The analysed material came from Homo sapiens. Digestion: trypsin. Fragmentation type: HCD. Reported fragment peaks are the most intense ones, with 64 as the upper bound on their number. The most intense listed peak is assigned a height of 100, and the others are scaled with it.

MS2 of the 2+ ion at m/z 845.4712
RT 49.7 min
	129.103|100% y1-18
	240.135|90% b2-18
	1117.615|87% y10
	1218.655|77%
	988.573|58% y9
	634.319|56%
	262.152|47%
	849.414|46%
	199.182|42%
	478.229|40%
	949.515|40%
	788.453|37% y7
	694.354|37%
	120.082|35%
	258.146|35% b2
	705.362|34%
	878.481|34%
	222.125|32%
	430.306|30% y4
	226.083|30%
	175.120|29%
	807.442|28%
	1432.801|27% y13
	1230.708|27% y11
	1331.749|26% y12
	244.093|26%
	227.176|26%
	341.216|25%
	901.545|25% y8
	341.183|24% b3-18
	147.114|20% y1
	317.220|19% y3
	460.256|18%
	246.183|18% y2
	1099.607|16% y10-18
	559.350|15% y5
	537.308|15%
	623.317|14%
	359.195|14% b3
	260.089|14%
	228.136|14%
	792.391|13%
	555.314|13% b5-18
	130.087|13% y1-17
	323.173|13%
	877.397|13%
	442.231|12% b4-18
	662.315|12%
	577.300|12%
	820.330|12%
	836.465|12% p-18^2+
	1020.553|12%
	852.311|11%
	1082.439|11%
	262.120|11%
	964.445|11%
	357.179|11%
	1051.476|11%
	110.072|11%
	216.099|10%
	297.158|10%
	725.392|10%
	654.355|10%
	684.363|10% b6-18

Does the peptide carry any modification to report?
The answer is yes: deamidation on Q11.

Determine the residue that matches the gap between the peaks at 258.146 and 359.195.
Peak-to-peak difference 101.049; matches threonine (T), residue mass 101.048.

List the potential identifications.
  EKTTLESLTQQ(deam)LAVK (fairly confident, 95%)

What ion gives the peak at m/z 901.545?
m/z 901.545: y8, the last 8 residues (LTQQLAVK), charge 1+.

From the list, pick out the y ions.
y1, y2, y3, y4, y5, y7, y8, y9, y10, y11, y12 and y13.

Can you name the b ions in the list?
b2 and b3.

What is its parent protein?
Transcription factor SOX-5 (SOX5, P35711), residues 497 to 511.